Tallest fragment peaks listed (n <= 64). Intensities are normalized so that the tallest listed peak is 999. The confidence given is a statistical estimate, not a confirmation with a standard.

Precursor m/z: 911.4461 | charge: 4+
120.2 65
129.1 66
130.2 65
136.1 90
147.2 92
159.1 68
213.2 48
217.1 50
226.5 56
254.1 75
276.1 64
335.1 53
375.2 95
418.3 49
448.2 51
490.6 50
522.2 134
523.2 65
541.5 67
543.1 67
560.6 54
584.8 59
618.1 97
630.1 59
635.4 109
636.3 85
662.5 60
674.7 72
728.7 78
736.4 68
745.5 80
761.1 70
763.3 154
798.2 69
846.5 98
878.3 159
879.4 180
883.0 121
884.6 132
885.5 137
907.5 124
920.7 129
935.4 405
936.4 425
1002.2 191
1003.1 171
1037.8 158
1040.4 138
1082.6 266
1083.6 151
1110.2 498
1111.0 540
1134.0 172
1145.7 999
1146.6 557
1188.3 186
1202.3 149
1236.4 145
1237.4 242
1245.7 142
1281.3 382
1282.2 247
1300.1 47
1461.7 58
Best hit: VVRSYEELEENYTRAYSEALSAFGN(+0.98)GALFVEK [very strong, 98%]
Monoisotopic mass: 3641.7526 Da; Explained intensity: 45%; Order not shown by the fragments: V1-N11, Y12-A15, S17-E18, G26-A27
Ions assigned: 147.2 is y1+, 276.1 is y2+, 375.2 is y3+, 522.2 is y4+, 635.4 is y5+, 763.3 is y7+, 878.3 is y8+, 935.4 is y9+, 1082.6 is y10+, 674.7 is b11++, 920.7 is b15++, 1002.2 is b16++, 1110.2 is b18++, 1145.7 is b19++, 1202.3 is b20++, 1245.7 is b21++, 1281.3 is b22++, 618.1 is b10++ or y5-NH3+, 136.1 is immonium Y, 1083.6 is y10+ 13C

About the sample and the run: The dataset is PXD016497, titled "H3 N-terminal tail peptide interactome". Organism of origin: Xenopus laevis. Conditions of this sample: material: egg extract; extract: biotinylated H3.3 N-terminal tail peptide pull-down, streptavidin beads. Digestion enzyme: trypsin. Instrument = Orbitrap Fusion; fragmentation = HCD. Fragment tolerance: 0.5 m/z.